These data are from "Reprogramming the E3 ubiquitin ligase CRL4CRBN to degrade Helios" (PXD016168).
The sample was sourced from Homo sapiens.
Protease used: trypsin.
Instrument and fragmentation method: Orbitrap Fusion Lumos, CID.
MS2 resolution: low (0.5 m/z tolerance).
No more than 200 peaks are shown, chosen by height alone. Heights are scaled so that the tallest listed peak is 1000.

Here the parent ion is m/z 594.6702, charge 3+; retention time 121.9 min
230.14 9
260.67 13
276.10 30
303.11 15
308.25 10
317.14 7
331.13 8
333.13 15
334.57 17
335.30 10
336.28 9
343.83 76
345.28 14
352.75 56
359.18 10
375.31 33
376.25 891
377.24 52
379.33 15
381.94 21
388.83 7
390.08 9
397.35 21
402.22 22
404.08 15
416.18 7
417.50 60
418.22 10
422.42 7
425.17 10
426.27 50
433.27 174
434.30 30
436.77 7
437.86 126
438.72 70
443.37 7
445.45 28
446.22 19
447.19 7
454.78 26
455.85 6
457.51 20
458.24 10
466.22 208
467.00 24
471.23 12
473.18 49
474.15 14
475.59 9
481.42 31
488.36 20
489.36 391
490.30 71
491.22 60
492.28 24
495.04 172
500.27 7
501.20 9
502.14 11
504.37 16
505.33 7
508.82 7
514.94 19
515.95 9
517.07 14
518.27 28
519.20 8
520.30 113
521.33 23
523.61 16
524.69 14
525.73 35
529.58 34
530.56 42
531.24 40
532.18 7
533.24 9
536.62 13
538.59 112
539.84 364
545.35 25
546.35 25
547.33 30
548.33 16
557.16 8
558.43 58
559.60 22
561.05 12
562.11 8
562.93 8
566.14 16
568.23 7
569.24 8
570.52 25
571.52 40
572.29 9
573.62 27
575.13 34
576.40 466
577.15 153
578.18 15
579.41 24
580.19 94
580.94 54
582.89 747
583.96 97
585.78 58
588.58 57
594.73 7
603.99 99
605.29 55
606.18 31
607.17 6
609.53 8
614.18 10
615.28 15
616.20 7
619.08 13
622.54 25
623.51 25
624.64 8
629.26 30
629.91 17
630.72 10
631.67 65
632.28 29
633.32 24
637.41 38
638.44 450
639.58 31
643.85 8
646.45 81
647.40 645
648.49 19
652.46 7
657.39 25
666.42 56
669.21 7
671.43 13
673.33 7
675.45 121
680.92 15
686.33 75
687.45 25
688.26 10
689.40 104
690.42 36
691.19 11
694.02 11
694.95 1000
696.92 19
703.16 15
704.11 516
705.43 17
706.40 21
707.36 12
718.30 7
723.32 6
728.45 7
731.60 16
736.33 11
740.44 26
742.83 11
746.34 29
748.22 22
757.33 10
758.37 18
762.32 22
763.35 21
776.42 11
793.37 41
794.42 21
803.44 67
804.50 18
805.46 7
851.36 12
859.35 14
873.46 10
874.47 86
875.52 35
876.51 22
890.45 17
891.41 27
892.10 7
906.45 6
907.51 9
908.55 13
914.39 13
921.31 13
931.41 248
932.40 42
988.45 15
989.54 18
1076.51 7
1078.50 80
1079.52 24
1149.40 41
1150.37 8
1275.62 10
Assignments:
376.25 → y1 +K[+229.1629]
489.36 → y2 +L
576.40 → y3 +S
454.78 → y6^2 +GFQ
547.33 → y8^2 +NA
689.40 → b4
803.44 → b5 +N
874.47 → b6 +A
437.86 → b6^2
931.41 → b7 +G
466.22 → b7^2
1078.50 → b8 +F
539.84 → b8^2
704.11 → b11^2 +QSL
538.59 → y8-H2O^2
694.95 → b11-H2O^2
603.99 → y9^2 or b9^2
638.44 → b10-H2O^2 or y10-H2O^2
647.40 → y10^2 or b10^2
377.24 → y1 iso1
690.42 → b4 iso1
804.50 → b5 iso1
875.52 → b6 iso1
932.40 → b7 iso1
1079.52 → b8 iso1
Peptide: [+229.1629]-MQSINAGFQSLK[+229.1629]
How sure: 99%
Alternatives: nothing close
Monoisotopic mass: 1780.9911 Da
Matched intensity: 54%
Bonds covered: 8 of 11
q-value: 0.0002
Source protein: Transcription factor AP-4 (TFAP4, Q01664)